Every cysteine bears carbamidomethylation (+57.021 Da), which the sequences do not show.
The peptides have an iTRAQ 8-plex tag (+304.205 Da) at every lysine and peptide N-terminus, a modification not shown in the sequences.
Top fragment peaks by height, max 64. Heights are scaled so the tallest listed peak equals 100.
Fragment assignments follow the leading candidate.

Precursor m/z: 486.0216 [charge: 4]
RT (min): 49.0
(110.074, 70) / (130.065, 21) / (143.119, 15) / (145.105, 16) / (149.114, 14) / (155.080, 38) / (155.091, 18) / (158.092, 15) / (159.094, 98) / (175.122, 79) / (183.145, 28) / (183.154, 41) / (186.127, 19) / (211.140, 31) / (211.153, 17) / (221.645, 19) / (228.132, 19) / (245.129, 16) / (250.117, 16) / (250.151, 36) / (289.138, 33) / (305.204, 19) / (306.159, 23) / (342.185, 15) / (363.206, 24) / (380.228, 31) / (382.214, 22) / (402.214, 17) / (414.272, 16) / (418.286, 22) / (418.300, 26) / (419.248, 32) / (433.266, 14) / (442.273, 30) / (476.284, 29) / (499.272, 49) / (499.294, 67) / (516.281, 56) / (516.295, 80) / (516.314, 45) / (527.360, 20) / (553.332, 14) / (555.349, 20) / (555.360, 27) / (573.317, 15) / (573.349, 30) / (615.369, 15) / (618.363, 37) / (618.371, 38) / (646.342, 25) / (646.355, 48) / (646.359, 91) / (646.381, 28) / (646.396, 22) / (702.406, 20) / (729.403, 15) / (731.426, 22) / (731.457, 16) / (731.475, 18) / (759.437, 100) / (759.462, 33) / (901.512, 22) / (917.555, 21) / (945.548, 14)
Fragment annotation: 175.122 is y1 +R, 306.159 is y2 +M, 419.248 is y3 +L, 516.295 is y4 +P, 615.369 is y5 +V, 729.403 is y6 +N, 442.273 is b1 +H, 499.294 is b2 +G, 250.151 is b2^2, 646.359 is b3 +F, 759.437 is b4 +L, 380.228 is b4^2, 158.092 is y1-NH3, 289.138 is y2-NH3, 402.214 is y3-NH3, 499.272 is y4-NH3, 414.272 is a1, 618.363 is a3, 731.457 is a4, 155.080 is int(PG), 342.185 is int(PLM), 110.074 is imm H, 159.094 is imm W
Potential peptides:
#1 HGFLWPGLNVPLMR, 99%
PTMs: only the fixed ones | Precursor mass error: -9.7 ppm | Intensity explained: 50% | Bond coverage: 10 of 13 | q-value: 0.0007

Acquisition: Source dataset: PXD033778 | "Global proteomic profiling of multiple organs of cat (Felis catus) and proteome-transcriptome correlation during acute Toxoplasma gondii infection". Taxonomy: Felis catus. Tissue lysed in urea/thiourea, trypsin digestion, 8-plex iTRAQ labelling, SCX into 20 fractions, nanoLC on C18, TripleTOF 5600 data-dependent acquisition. Sample conditions: time: 7 days post-infection. Digestion: trypsin. The instrument in this experiment was TripleTOF 5600.